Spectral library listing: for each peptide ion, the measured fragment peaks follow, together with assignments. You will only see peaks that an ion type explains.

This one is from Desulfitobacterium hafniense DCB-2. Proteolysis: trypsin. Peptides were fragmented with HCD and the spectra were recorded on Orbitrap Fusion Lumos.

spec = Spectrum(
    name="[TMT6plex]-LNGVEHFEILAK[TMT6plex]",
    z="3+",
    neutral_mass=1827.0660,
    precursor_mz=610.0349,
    masses=np.array([102.056,110.072,120.082,215.141,230.172,239.116,243.136,249.100,249.126,257.142,267.111,277.121,285.137,315.262,343.258,376.280,390.206,396.171,414.181,429.307,431.247,440.252,447.318,457.302,486.329,513.787,514.324,527.266,560.403,569.304,578.309,585.398,613.393,634.852,635.354,673.488,714.442,725.412,742.437,784.521,802.532,851.502,879.497,949.601,1155.612,1156.615]),
    heights=np.array([0.02,0.60,0.12,0.02,0.19,0.02,0.01,0.04,0.04,0.04,0.07,0.08,0.04,0.03,0.06,0.23,0.02,0.04,0.04,0.01,0.02,0.46,0.44,0.07,0.03,0.09,0.24,0.01,0.39,0.01,0.21,0.18,0.32,0.02,0.02,0.21,0.15,0.02,1.00,0.05,0.20,0.04,0.11,0.11,0.01,0.01]),
    ion=["immonium E","immonium H","immonium F","int EI-CO","tag ion","int EH-CO","int EI","int EH-H2O","int FE-CO","int HF-CO","int EH","int FE","int HF","a1","b1","y1","int FEI","int EHF-H2O","int EHF","a2","b6-H2O++","b6++","y2","b2","a3","b7++","b3","int HFEI","y3","b8-H2O++","b8++","a4","b4","b9++","b9++ 13C","y4","a5","b5-NH3","b5","y5-H2O","y5","a6","b6","y6","b8","b8 13C"]
)
Estimated probability: 0.99